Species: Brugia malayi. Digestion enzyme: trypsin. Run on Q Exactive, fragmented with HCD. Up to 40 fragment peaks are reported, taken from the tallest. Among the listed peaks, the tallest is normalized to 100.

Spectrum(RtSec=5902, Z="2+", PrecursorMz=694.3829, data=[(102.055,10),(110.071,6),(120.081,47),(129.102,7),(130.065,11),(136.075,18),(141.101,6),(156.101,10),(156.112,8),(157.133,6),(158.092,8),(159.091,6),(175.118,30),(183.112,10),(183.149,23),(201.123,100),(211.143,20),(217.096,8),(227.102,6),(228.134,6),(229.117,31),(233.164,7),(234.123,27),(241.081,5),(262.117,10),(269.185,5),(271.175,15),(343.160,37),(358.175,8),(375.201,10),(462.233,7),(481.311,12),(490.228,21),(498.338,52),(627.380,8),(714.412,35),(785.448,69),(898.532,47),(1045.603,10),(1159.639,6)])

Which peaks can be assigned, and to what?
175.12 [y1], 498.34 [y4], 627.38 [y5], 714.41 [y6], 785.45 [y7], 898.53 [y8], 1045.60 [y9], 1159.64 [y10], 229.12 [b2], 343.16 [b3], 490.23 [b4], 158.09 [y1-NH3], 271.18 [y2-NH3], 481.31 [y4-NH3], 201.12 [a2], 462.23 [a4], 183.15 [int PI-CO], 211.14 [int PI], 227.10 [int EP], 228.13 [int IN], 234.12 [int NF-CO], 262.12 [int NF], 375.20 [int INF], 102.06 [E immonium], 120.08 [F immonium]

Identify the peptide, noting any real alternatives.
1) DINFLASEPIIR | 99%

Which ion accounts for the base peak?
The signal at m/z 201.123 corresponds to a2, namely the first 2 residues (DI), charge 1+, minus CO.

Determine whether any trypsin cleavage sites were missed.
Zero missed sites.

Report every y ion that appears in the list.
y1, y4, y5, y6, y7, y8, y9 and y10.

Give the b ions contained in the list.
b2, b3 and b4.